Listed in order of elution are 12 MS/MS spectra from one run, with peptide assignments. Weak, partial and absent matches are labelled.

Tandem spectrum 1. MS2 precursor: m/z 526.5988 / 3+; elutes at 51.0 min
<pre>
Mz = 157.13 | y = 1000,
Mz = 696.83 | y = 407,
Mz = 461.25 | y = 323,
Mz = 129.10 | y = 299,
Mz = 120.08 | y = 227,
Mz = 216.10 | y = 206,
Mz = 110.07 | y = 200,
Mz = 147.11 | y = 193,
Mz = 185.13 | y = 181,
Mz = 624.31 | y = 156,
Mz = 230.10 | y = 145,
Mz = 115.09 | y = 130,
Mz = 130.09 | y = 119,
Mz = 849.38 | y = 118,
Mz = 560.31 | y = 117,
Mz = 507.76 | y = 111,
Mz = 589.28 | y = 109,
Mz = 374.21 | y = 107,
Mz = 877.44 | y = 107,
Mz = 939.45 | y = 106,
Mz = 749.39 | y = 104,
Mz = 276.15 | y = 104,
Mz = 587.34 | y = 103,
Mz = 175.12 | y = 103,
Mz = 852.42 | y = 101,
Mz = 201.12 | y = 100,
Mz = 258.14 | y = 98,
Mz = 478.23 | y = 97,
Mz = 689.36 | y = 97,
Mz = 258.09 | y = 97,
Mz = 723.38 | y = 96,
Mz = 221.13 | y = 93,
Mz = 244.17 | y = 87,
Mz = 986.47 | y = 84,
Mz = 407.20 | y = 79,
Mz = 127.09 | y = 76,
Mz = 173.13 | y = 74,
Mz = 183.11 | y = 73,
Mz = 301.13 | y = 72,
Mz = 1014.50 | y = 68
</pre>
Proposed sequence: AISQYHQATVAMEK with an M+1 precursor 99%
Protein's organism: Nematostella vectensis
Fragment annotation: 110.07 = H immonium, 129.10 = y1-18, 130.09 = y1-17, 147.11 = y1, 157.13 = a2, 173.13 = int. IS-28, 183.11 = int. IS-18, 185.13 = b2, 201.12 = int. IS, 216.10 = int. SQ, 244.17 = a3, 258.14 = y2-18, 276.15 = y2, 301.13 = int. YH, 407.20 = y3, 478.23 = y4, 507.76 = y9^2, 589.28 = y10^2, 696.83 = y12^2, 749.39 = y7, 877.44 = y8, 1014.50 = y9

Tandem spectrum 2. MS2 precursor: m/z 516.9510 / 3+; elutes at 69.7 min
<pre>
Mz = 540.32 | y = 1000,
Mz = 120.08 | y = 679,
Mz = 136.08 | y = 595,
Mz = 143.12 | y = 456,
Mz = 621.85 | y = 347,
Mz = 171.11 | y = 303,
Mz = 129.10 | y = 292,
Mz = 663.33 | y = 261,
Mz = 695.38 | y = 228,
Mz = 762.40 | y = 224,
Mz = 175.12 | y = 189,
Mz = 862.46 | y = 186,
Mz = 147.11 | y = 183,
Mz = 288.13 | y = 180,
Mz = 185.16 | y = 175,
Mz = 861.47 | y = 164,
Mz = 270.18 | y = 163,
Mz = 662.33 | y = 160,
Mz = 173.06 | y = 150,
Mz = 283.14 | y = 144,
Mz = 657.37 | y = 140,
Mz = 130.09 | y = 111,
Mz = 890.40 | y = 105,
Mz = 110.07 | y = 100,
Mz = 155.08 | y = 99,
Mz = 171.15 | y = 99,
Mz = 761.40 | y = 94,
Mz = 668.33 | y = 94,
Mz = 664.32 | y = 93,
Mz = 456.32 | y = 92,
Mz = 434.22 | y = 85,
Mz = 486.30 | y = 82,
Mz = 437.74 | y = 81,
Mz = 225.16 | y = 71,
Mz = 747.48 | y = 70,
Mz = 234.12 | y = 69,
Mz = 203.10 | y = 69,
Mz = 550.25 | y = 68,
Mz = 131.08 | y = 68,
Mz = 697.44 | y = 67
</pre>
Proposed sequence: GTFYPERPIALQR with an M+1 precursor 90%
Protein's organism: Nematostella vectensis
Fragment annotation: 120.08 = F immonium, 131.08 = a2, 136.08 = Y immonium, 175.12 = y1, 288.13 = b3-18, 540.32 = y9^2, 621.85 = y10^2, 695.38 = y11^2, 697.44 = y6

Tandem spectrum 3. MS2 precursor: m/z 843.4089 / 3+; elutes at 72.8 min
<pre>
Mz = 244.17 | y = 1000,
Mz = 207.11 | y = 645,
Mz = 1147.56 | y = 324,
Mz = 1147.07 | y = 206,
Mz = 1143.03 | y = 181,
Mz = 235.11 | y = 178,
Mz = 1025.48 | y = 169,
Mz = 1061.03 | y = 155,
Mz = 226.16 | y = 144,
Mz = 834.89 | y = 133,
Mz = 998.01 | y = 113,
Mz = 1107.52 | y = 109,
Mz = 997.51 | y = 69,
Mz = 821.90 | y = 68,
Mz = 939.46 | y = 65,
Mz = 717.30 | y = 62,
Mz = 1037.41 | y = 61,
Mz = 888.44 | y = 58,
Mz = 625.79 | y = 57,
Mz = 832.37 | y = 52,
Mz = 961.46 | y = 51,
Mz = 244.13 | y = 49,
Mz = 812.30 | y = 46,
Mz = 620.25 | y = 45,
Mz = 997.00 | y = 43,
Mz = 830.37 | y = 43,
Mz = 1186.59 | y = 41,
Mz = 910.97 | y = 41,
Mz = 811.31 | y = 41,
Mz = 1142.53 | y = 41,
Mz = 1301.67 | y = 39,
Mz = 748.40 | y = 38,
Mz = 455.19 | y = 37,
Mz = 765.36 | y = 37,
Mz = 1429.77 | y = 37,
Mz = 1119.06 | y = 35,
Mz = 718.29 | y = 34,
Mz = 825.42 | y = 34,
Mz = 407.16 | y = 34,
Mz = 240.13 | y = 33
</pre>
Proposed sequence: AYGDGATALYDKVEIKQESEDPK with an M+1 precursor 90%
Protein's organism: Nematostella vectensis
Fragment annotation: 207.11 = a2, 226.16 = y2-18, 235.11 = b2, 244.13 = int. DK, 244.17 = y2, 407.16 = b4, 832.37 = y7, 910.97 = y15^2, 997.00 = y17^2, 997.51 = y17^2+i, 998.01 = y17^2+2i, 1061.03 = y19^2, 1142.53 = b21^2, 1143.03 = b21^2+i, 1147.07 = y21^2, 1147.56 = y21^2+i, 1301.67 = y11, 1429.77 = y12

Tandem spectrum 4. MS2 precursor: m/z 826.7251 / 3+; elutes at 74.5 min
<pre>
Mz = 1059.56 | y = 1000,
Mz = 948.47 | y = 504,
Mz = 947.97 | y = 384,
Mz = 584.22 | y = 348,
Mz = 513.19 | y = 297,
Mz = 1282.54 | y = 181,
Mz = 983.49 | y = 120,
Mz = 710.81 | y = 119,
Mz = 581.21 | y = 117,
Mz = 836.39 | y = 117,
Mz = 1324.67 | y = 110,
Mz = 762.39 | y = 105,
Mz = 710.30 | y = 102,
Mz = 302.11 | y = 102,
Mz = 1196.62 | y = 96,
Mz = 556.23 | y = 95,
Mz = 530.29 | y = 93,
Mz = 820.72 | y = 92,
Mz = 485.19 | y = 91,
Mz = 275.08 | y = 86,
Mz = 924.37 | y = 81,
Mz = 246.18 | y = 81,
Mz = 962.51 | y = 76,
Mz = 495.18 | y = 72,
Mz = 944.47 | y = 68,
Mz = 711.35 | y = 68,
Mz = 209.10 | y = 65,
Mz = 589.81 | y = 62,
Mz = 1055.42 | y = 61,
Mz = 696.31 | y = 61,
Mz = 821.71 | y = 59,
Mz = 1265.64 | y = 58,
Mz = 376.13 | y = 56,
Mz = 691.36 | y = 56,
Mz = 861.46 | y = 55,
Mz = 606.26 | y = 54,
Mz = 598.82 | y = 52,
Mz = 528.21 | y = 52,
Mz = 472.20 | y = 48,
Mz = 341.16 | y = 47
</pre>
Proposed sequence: [Carbamidomethyl]-C[Carbamidomethyl]GTHAPGWMVGAHPTVAQGMVTR 70%
Fragment annotation: 209.10 = int. HA, 275.08 = b2, 341.16 = int. PGW, 376.13 = b3, 472.20 = int. PGWM, 485.19 = a4, 495.18 = b4-18, 513.19 = b4, 528.21 = b9^2, 530.29 = y10^2, 556.23 = a5, 584.22 = b5, 589.81 = y11-18^2, 598.82 = y11^2, 606.26 = b11^2, 691.36 = y6, 710.30 = b13^2, 710.81 = b13^2+i, 762.39 = y7, 820.72 = prec-18^3, 861.46 = y8, 924.37 = b8, 947.97 = y18^2, 948.47 = y18^2+i, 962.51 = y9, 983.49 = y19^2, 1055.42 = b9, 1059.56 = y10, 1196.62 = y11, 1282.54 = b12, 1324.67 = y13

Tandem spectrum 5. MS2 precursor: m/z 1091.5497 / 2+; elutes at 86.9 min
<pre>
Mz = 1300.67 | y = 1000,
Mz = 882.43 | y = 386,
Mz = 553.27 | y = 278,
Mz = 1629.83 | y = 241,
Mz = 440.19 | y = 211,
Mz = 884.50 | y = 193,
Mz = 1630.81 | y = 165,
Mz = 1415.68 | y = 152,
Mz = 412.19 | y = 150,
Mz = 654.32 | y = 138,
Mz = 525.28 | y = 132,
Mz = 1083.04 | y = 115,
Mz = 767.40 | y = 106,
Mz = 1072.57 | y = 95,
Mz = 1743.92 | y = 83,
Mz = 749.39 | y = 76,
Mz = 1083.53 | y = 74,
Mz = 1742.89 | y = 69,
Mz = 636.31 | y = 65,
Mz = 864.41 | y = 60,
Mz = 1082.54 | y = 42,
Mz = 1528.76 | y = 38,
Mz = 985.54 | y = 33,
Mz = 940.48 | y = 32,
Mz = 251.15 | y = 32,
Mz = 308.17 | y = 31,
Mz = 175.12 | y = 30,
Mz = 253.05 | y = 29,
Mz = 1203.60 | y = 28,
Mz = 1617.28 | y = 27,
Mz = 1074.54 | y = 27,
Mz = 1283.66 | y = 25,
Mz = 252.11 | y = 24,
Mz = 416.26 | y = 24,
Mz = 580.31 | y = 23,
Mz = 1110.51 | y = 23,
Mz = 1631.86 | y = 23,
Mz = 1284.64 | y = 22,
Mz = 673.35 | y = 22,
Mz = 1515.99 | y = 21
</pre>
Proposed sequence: STNHLTLDPMSTPGNSLLQR 75%
Fragment annotation: 175.12 = y1, 251.15 = int. HL, 252.11 = int. NH, 412.19 = a4, 416.26 = y3, 440.19 = b4, 525.28 = a5, 553.27 = b5, 636.31 = b6-18, 654.32 = b6, 749.39 = b7-18, 767.40 = b7, 864.41 = b8-18, 882.43 = b8, 884.50 = y8, 940.48 = b18^2, 985.54 = y9, 1072.57 = y10, 1082.54 = prec-18^2, 1083.04 = prec-17^2, 1110.51 = b10, 1203.60 = y11, 1283.66 = y12-17, 1300.67 = y12, 1415.68 = y13, 1528.76 = y14, 1629.83 = y15, 1742.89 = y16

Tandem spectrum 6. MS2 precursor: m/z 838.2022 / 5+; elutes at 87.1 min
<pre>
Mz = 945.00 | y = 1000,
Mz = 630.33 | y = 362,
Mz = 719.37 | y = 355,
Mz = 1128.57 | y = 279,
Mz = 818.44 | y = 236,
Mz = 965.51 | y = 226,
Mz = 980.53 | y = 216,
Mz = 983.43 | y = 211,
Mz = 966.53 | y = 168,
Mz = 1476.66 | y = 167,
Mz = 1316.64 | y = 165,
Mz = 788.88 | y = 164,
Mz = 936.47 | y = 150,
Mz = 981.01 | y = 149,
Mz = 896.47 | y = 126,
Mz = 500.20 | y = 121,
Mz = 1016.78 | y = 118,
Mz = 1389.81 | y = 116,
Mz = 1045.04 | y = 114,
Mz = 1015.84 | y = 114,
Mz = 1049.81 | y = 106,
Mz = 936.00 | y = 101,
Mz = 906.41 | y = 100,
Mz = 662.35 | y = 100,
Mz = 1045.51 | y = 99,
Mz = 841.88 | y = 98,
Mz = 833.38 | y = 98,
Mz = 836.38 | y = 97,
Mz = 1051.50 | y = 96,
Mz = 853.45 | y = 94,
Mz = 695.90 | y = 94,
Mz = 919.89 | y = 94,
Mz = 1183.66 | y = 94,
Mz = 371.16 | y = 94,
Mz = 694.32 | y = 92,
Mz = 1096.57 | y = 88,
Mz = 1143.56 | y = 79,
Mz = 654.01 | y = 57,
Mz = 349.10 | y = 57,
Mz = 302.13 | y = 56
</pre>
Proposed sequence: LETDEGITEAHEASAQEGQTEAPSADEPVNLHFVSIVHK with an M+1 precursor 85%
Protein's organism: Nematostella vectensis
Fragment annotation: 302.13 = int. TEA, 371.16 = int. PSAD, 500.20 = int. PSADE, 630.33 = y17^3, 654.01 = y18^3, 841.88 = b16^2, 896.47 = y16^2, 906.41 = b17^2, 936.00 = y17-18^2, 936.47 = y17-17^2, 945.00 = y17^2, 966.53 = y8, 980.53 = y18^2, 1045.04 = y19^2, 1143.56 = y32^3, 1316.64 = y24^2, 1389.81 = y12

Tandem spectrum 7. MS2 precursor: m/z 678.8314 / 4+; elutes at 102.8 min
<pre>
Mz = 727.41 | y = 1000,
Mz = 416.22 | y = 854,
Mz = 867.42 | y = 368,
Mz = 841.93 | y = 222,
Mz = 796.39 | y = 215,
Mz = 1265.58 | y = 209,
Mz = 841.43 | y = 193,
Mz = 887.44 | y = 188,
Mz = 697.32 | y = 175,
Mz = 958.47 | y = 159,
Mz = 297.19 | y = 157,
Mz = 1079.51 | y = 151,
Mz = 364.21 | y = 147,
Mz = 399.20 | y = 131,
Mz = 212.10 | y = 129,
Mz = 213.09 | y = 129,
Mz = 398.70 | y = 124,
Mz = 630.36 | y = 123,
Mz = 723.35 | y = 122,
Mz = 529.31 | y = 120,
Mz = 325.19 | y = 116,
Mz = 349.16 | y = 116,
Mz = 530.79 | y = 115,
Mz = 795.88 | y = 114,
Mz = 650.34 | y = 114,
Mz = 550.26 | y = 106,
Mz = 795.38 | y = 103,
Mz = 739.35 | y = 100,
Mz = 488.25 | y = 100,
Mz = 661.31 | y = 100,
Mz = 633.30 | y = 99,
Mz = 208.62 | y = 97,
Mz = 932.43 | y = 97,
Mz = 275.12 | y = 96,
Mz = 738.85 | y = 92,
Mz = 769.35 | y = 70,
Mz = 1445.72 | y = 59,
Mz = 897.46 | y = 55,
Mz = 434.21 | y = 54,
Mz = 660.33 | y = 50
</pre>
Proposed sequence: HHQFFVAPDWPGGIYAC[Carbamidomethyl]PTIPGSR with an M+2 precursor 99%
Protein's organism: Nematostella vectensis
Fragment annotation: 208.62 = y4^2, 212.10 = int. PGG, 213.09 = int. PD, 275.12 = b2, 325.19 = int. PGGI, 349.16 = b5^2, 364.21 = y7^2, 398.70 = b6^2, 399.20 = y4-17, 416.22 = y4, 434.21 = b7^2, 488.25 = int. PGGIY, 529.31 = y5, 550.26 = b4, 630.36 = y6, 633.30 = b10^2, 697.32 = b5, 727.41 = y7, 738.85 = b13^2, 739.35 = b13^2+i, 795.38 = b14^2, 795.88 = b14^2+i, 796.39 = b6, 867.42 = b7, 887.44 = y8, 958.47 = y9, 1079.51 = b9, 1265.58 = b10, 1445.72 = y14

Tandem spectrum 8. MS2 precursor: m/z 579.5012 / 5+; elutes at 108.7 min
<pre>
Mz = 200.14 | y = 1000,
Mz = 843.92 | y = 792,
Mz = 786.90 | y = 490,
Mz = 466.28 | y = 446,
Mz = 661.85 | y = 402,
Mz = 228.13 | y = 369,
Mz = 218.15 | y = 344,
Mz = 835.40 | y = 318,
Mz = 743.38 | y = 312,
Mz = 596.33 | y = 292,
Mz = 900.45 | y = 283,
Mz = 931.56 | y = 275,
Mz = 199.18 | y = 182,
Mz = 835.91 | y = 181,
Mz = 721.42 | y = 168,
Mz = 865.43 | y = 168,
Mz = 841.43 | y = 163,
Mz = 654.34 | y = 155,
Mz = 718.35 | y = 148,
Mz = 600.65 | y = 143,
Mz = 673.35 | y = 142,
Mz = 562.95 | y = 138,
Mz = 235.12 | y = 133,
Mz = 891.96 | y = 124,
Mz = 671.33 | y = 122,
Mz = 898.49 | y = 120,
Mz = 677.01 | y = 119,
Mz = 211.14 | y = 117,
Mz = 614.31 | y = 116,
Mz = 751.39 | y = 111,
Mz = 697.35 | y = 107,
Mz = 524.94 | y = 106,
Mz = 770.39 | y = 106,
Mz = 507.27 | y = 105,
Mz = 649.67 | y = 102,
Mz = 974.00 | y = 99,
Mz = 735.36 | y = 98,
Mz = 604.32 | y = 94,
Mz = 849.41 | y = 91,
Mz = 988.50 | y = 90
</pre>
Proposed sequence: NINPHNLAAFLNSYMHRPNILNEAK with an M+2 precursor 85%
Protein's organism: Nematostella vectensis
Fragment annotation: 200.14 = a2, 218.15 = y2, 228.13 = b2, 235.12 = int. PH, 524.94 = y13^3, 562.95 = y14^3, 596.33 = y10^2, 600.65 = y15^3, 604.32 = int. PHNLAA, 649.67 = y16^3, 661.85 = y11^2, 673.35 = y17^3, 743.38 = y12^2, 786.90 = y13^2, 843.92 = y14^2, 891.96 = y15-17^2, 974.00 = y16^2, 988.50 = b17-18^2

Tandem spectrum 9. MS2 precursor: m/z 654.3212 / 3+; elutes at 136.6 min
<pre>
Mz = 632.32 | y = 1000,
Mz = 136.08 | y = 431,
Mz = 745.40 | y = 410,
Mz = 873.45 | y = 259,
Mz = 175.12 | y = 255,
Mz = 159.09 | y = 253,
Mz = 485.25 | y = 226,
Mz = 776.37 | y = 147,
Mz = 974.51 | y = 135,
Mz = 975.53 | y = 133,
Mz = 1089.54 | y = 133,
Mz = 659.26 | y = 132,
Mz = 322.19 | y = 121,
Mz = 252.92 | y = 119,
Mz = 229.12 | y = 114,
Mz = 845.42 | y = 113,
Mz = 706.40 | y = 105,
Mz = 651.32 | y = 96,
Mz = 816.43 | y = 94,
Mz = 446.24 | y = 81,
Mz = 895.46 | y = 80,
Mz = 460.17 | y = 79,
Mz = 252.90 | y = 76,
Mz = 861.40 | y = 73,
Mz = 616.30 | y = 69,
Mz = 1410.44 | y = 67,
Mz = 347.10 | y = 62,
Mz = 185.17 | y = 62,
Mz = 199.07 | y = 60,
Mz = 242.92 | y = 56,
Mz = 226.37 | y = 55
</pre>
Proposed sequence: DDQTQAVIDTGALFYFR with an M+1 precursor 99%
Protein's organism: Nematostella vectensis
Fragment annotation: 136.08 = Y immonium, 175.12 = y1, 229.12 = int. ID, 322.19 = y2, 460.17 = b4, 485.25 = y3, 632.32 = y4, 659.26 = b6, 745.40 = y5, 816.43 = y6, 873.45 = y7, 974.51 = y8, 1089.54 = y9

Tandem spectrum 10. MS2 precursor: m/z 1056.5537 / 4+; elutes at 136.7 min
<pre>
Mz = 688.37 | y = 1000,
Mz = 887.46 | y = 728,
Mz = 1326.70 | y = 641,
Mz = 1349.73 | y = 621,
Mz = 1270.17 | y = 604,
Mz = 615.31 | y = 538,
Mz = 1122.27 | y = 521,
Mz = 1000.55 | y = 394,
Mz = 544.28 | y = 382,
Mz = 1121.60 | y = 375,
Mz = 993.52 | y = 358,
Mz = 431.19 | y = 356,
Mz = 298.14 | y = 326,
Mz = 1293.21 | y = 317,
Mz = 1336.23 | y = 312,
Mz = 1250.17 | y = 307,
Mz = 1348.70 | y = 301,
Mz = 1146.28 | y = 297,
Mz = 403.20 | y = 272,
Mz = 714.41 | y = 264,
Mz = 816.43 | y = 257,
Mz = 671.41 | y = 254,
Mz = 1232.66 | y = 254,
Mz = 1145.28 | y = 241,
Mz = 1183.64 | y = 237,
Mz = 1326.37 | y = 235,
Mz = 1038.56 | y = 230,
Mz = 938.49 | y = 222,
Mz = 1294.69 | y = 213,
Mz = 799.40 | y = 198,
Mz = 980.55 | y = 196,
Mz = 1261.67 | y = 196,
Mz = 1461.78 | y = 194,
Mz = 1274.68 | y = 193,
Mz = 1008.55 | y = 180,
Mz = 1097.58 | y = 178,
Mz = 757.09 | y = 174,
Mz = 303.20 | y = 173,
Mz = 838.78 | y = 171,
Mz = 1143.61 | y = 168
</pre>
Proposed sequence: MIPADFLAPIETHNPISNGLHHQILLSNFLAQPEALMK with an M+2 precursor 35%; MIPADFLAPIETHNPISN[Deamidated]GLHHQILLSNFLAQPEALMK with an M+1 precursor 30%; MIPADFLAPIETHN[Deamidated]PISNGLHHQILLSNFLAQPEALMK with an M+1 precursor 20%
Deamidation and a 13C precursor both add about 1 Da.
Protein's organism: Nematostella vectensis
Fragment annotation (first sequence): 298.14 = int. PEA, 431.19 = int. PADF, 544.28 = int. PADFL, 615.31 = int. PADFLA, 688.37 = y6, 799.40 = y7-17, 816.43 = y7, 887.46 = y8, 938.49 = b9-18, 1000.55 = y9, 1008.55 = y27^3, 1121.60 = y30^3, 1145.28 = y31^3, 1261.67 = y11, 1326.37 = y36^3, 1326.70 = y36^3+i, 1336.23 = y24^2, 1348.70 = y12, 1461.78 = y13

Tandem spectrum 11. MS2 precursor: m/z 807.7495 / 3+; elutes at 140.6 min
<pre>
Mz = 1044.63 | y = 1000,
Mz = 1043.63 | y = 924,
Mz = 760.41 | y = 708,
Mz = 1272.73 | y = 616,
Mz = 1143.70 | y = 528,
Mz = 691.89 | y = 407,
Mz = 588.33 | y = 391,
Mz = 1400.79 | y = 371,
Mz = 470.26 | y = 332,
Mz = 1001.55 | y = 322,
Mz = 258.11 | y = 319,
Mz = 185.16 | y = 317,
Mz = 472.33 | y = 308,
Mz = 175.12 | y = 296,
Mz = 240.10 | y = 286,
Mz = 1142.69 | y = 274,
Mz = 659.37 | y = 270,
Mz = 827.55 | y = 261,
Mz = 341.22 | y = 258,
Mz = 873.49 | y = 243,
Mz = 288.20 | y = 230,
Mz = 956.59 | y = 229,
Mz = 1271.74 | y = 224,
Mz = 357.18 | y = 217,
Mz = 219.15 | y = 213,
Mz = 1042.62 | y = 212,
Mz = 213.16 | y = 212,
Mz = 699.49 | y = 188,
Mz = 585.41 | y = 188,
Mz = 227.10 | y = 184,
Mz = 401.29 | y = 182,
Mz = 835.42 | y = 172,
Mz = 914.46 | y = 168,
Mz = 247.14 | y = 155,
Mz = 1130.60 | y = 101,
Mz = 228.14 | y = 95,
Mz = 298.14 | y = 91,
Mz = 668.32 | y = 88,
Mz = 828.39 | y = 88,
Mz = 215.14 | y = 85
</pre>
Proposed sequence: FVMSINSTPEALEQLTAWNLR with an M+1 precursor 90%
Fragment annotation: 175.12 = y1, 219.15 = a2, 247.14 = b2, 288.20 = y2, 298.14 = int. PEA, 588.33 = y4, 659.37 = y5, 668.32 = int. PEALEQ, 760.41 = y6, 873.49 = y7, 1001.55 = y8, 1130.60 = y9

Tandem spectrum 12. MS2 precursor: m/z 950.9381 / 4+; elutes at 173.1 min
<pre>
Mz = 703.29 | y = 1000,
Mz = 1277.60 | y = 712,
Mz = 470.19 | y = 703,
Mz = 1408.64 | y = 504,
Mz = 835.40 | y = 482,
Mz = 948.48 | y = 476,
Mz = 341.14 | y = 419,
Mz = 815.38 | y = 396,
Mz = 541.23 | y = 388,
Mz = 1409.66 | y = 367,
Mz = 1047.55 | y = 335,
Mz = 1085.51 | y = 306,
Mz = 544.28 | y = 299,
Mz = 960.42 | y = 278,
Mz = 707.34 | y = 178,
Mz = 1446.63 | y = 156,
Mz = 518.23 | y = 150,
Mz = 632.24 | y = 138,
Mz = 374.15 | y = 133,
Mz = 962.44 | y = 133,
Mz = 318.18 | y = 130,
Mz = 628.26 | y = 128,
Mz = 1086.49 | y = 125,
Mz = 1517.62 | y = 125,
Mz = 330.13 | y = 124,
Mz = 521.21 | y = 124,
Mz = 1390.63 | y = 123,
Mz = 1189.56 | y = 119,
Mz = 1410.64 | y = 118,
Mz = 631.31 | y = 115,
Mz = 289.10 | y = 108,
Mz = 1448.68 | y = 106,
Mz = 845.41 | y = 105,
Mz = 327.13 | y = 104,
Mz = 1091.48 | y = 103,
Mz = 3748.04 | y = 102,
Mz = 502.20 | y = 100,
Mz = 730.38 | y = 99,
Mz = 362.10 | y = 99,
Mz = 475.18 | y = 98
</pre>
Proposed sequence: IGFPEYQLVDDMIQC[Carbamidomethyl]VNFLAEEEDKLPNEEASG with an M+1 precursor 85%
Protein's organism: Nematostella vectensis
Fragment annotation: 289.10 = int. QC[Carbamidomethyl], 318.18 = b3, 330.13 = int. VDD, 341.14 = int. PNE, 362.10 = int. DDM, 374.15 = int. C[Carbamidomethyl]VN, 470.19 = int. PNEE, 475.18 = int. DDMI, 502.20 = int. QC[Carbamidomethyl]VN, 518.23 = int. PEYQ, 541.23 = int. PNEEA, 544.28 = b5, 628.26 = int. PNEEAS, 631.31 = int. PEYQL, 703.29 = y7, 707.34 = b6, 835.40 = b7, 948.48 = b8, 1047.55 = b9, 1277.60 = b11, 1390.63 = b12-18, 1408.64 = b12, 1446.63 = y13

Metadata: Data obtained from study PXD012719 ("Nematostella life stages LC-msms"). Derived from Nematostella vectensis. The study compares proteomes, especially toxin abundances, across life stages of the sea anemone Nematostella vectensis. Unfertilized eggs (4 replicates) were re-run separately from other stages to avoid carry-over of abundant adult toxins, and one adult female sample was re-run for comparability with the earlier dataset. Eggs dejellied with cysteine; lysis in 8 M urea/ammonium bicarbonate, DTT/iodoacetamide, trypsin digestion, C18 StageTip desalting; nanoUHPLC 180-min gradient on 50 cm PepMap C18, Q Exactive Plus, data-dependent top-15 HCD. The proteins were cleaved with trypsin. Peptides were fragmented with HCD.